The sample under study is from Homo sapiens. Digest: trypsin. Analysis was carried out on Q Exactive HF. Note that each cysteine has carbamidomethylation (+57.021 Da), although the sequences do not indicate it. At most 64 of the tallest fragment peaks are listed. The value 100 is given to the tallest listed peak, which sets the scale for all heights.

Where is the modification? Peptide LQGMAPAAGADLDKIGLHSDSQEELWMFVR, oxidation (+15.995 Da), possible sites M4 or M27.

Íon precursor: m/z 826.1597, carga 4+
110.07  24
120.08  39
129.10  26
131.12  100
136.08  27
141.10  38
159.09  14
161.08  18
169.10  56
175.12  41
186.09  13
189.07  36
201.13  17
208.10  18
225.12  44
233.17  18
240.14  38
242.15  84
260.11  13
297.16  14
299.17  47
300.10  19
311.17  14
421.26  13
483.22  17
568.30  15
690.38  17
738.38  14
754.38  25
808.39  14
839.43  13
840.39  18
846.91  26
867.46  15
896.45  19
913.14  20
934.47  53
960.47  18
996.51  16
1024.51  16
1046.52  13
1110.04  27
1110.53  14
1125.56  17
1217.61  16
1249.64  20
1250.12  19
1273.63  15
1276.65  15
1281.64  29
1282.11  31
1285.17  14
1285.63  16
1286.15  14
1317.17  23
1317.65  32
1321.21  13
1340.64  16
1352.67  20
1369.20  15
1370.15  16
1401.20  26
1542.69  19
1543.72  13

The location is M27: LQGMAPAAGADLDKIGLHSDSQEELWM[Oxidation]FVR. Take y(25)^3+ at 934.47, y(22)^2+ at 1281.64 and y(25)^2+ at 1401.20: this evidence fits M27 and not M4.

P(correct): 0.99
Interpreted peaks:
- 175.12: y(1)
- 421.26: y(3)
- 568.30: y(4)
- 754.38: y(5)
- 867.46: y(6)
- 996.51: y(7)
- 1125.56: y(8)
- 1340.64: y(10)
- 1542.69: y(12)
- 840.39: y(13)^2+
- 1217.61: y(20)^2+
- 1281.64: y(22)^2+
- 1317.17: y(23)^2+
- 1352.67: y(24)^2+
- 1401.20: y(25)^2+
- 934.47: y(25)^3+
- 242.15: b(2)
- 299.17: b(3)
- 690.38: y(5)-CH4SO
- 1276.65: y(10)-CH4SO
- 808.39: y(13)-CH4SO^2+
- 1249.64: y(22)-CH4SO^2+
- 1369.20: y(25)-CH4SO^2+
- 225.12: b(2)-NH3
- 240.14: int. APA
- 260.11: int. GMA
- 297.16: int. PAAG
- 311.17: int. APAA
- 483.22: int. PAAGAD
- 110.07: imm. H
- 120.08: imm. F
- 159.09: imm. W